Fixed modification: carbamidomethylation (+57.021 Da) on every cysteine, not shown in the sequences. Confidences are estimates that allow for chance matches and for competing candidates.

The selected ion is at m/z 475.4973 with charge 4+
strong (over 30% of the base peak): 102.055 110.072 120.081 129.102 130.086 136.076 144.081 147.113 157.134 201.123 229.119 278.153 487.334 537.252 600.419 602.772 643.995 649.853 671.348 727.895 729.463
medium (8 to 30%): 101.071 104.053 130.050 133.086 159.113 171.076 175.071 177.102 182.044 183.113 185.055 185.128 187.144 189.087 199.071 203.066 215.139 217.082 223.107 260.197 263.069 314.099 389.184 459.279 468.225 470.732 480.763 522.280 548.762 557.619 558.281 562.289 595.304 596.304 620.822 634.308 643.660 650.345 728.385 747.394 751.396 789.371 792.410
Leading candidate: LDSELTARHELQVEMK - near certain, 99%
Monoisotopic mass: 1897.9568 Da; Mass error: +1.8 ppm; Explained intensity: 36%; Neutral mass: 1897.960 Da
Annotation: 147.113 y1; 129.102 y1-H2O; 671.348 y11++; 130.086 y1-NH3; 727.895 y12++; 201.123 a2; 102.055 Imm-E; 110.072 Imm-H; 278.153 y2; 229.119 b2; 747.394 y6; 557.619 y14+++; 792.410 y13++; 104.053 Imm-M; 620.822 y10++; 389.184 y3-H2O; 558.281 b5; 101.071 Imm-Q

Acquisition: Derived from Homo sapiens. Proteins were digested with trypsin. The data were collected using HCD fragmentation.